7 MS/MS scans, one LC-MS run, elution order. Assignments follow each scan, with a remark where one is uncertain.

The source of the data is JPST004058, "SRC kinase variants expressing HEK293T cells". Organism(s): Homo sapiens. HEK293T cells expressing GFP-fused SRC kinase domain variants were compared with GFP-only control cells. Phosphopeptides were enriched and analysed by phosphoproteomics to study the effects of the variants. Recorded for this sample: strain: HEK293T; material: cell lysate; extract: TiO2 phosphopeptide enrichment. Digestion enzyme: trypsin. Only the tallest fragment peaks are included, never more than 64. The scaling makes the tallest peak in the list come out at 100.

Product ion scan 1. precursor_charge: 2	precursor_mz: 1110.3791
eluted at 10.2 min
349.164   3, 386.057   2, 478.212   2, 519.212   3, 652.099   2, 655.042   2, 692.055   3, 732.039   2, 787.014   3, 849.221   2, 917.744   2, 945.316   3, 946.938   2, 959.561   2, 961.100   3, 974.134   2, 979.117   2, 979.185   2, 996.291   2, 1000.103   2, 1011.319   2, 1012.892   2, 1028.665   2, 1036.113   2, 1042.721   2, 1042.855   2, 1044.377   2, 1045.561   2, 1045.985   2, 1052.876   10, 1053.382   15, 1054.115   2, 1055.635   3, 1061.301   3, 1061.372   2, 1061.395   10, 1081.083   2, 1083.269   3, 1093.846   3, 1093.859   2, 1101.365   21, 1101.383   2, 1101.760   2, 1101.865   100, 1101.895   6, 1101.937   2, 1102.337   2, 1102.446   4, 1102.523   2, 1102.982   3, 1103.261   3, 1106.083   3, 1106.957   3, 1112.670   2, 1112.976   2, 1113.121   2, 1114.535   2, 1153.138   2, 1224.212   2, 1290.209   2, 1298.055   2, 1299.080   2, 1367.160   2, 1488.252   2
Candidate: QNGSNDSDRY[+79.9663]S[+79.9663]DNEEDSK
Certainty: 15%
Not ruled out: QNGS[+79.9663]NDSDRYS[+79.9663]DNEEDSK 10%; QNGS[+79.9663]NDSDRY[+79.9663]SDNEEDSK 5%; QNGSNDS[+79.9663]DRY[+79.9663]SDNEEDSK 5%
The site of the modification is ambiguous.
Interpreted peaks under the best match:
* 478.21 = y4
* 1061.40 = p-H3PO4 2+
* 1101.37 = p-H2O 2+
* 1101.87 = p-NH3 2+

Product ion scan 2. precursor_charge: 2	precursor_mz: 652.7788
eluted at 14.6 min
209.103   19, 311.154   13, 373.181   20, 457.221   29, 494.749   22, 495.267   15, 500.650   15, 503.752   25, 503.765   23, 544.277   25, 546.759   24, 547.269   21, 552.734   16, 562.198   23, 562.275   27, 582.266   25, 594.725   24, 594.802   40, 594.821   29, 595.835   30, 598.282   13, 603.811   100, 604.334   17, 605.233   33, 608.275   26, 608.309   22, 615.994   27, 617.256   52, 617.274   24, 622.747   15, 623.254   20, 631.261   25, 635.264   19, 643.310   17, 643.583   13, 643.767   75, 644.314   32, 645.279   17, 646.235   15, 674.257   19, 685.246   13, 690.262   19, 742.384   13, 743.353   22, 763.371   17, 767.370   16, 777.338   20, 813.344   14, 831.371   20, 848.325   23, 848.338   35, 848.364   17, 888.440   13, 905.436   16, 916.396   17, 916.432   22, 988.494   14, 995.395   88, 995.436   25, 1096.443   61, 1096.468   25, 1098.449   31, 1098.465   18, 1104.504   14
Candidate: AHTFSAQSGY[+79.9663]R
Certainty: 99%
Molecular formula: C53H78N17O20P
Intensity explained: 26%
Interpreted peaks:
* 209.10 = b2
* 457.22 = b4
* 562.20 = y4
* 617.26 = y10 2+
* 643.77 = p-H2O 2+
* 690.26 = y5
* 743.35 = b7
* 813.34 = b8-NH3
* 848.33 = y7
* 995.40 = y8
* 1096.44 = y9

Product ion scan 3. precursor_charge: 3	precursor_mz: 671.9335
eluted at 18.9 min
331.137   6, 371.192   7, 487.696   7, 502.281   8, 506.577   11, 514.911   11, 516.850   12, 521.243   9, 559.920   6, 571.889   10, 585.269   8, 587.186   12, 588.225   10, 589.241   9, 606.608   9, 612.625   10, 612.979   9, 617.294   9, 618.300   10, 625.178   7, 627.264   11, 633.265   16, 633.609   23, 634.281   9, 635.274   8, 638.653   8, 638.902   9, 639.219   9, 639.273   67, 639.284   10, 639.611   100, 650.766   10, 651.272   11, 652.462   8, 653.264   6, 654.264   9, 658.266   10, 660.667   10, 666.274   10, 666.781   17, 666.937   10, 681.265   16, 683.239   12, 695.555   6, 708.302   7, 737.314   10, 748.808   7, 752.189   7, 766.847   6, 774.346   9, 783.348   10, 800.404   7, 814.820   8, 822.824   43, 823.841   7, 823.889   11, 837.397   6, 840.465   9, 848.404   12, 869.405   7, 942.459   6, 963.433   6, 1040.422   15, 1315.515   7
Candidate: TERDT[+79.9663]PGHGSGWAET[+79.9663]PR
Certainty: 65%
Not ruled out: T[+79.9663]ERDTPGHGSGWAET[+79.9663]PR 25%
The site of the modification is ambiguous.
Interpreted peaks under the best match:
* 331.14 = internal-SGW
* 371.19 = y6-H3PO4 2+
* 585.27 = b5-H3PO4
* 588.23 = b11 2+
* 589.24 = y10 2+
* 617.29 = y12-H3PO4 2+
* 639.27 = p-H3PO4 3+
* 639.61 = p-H3PO4 3+ isotope
* 653.26 = y5
* 666.27 = y12 2+
* 681.27 = b12 2+
* 683.24 = b5
* 822.82 = b15-H3PO4 2+
* 1040.42 = y9

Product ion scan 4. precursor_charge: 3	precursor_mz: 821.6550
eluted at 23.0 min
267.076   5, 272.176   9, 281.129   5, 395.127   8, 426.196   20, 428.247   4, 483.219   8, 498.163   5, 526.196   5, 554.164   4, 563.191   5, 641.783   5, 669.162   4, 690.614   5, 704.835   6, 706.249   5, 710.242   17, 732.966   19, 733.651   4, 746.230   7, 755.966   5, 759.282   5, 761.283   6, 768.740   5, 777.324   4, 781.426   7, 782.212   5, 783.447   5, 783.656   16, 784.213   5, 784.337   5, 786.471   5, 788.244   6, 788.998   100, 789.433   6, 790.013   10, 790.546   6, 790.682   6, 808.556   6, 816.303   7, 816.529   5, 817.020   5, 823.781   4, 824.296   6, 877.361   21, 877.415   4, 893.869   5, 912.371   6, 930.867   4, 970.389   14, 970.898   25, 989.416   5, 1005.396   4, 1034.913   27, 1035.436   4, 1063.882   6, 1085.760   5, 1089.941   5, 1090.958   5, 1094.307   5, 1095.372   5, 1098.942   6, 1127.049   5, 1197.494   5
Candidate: S[+79.9663]VQEGENPDDGVRGSPPEDY[+79.9663]R
Certainty: 85%
Molecular formula: C94H145N29O45P2
Intensity explained: 52%
Interpreted peaks:
* 267.08 = b2
* 395.13 = b3
* 426.20 = b4-H3PO4
* 483.22 = b5-H3PO4
* 563.19 = b5-H2O
* 710.24 = b6
* 732.97 = y19 3+
* 759.28 = y5
* 789.00 = p-H3PO4 3+
* 824.30 = b7
* 877.36 = y15 2+
* 970.39 = y17 2+
* 970.90 = y17 2+ isotope
* 1034.91 = y18 2+
* 1089.94 = y19-H2O 2+
* 1098.94 = y19 2+

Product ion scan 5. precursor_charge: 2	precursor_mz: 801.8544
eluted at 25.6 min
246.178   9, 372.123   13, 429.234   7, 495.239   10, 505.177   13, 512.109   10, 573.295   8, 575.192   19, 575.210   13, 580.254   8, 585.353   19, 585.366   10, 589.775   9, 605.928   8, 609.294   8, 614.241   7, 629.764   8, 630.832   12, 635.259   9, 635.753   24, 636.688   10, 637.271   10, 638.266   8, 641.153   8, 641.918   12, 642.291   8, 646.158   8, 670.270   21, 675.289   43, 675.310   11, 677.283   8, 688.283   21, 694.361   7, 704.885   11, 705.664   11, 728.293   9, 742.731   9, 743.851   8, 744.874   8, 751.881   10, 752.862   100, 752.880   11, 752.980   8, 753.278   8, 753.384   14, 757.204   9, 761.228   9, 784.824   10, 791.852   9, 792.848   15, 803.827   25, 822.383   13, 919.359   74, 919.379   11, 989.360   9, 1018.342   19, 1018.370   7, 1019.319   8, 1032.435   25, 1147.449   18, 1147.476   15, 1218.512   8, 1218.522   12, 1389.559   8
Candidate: RGS[+79.9663]LS[+79.9663]NAGDPEIVK
Certainty: 90%
Molecular formula: C60H105N19O28P2
Intensity explained: 21%
Interpreted peaks:
* 246.18 = y2
* 585.37 = y5
* 670.27 = b12-H2O 2+
* 677.28 = b6-H3PO4
* 752.86 = p-H3PO4 2+
* 792.85 = p-H2O 2+
* 1018.34 = b9
* 1389.56 = y12

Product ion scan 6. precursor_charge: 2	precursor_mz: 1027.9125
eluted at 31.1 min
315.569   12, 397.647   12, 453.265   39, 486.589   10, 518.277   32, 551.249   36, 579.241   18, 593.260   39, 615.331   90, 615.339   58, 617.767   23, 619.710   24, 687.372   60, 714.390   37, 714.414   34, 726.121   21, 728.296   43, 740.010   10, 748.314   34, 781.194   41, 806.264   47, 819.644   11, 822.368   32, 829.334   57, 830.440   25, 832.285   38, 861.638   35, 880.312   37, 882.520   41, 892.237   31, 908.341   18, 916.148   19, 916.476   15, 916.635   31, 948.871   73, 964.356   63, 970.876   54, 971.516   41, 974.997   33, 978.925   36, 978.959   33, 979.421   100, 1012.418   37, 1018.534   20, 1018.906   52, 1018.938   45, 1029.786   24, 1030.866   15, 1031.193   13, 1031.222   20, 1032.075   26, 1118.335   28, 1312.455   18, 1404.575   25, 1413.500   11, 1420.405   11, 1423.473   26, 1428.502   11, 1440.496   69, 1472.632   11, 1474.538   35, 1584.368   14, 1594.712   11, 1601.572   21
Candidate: SAYQEY[+79.9663]DSDSDVPEELK
Certainty: 50%
Not ruled out: SAYQEYDS[+79.9663]DSDVPEELK 35%
The site of the modification is ambiguous.
Interpreted peaks under the best match:
* 518.28 = y4
* 551.25 = y10-NH3 2+
* 579.24 = b5
* 615.34 = y5
* 714.41 = y6
* 916.48 = y8
* 948.87 = y15 2+
* 978.93 = p-H3PO4 2+
* 1018.91 = p-H2O 2+
* 1423.47 = b12-NH3
* 1440.50 = b12

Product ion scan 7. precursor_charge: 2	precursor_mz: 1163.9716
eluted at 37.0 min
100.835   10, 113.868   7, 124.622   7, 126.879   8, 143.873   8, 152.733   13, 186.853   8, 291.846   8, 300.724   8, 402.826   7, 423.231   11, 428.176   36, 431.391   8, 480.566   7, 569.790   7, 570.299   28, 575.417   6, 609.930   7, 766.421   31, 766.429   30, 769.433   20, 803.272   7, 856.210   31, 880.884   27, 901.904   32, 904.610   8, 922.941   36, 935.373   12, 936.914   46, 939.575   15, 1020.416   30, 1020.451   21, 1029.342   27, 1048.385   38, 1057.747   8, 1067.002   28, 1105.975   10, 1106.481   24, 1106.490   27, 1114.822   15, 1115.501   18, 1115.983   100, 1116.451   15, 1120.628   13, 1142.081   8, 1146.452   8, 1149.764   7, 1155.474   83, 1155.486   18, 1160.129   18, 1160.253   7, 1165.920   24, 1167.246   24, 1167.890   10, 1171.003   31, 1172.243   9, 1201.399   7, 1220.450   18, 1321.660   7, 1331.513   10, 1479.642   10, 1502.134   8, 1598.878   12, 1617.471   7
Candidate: GTEAS[+79.9663]PPQNNSGSSS[+79.9663]PVFTFR
Certainty: 50%
Not ruled out: GTEAS[+79.9663]PPQNNSGSS[+79.9663]SPVFTFR 10%; GTEASPPQNNS[+79.9663]GSSS[+79.9663]PVFTFR 10%; GTEASPPQNNSGS[+79.9663]SS[+79.9663]PVFTFR 5%
The site of the modification is ambiguous.
Interpreted peaks under the best match:
* 423.23 = y3
* 428.18 = b5-H3PO4
* 570.30 = y4
* 766.42 = y6
* 1020.42 = y18 2+
* 1020.45 = y8
* 1155.47 = p-NH3 2+
* 1220.45 = b12
* 1479.64 = y13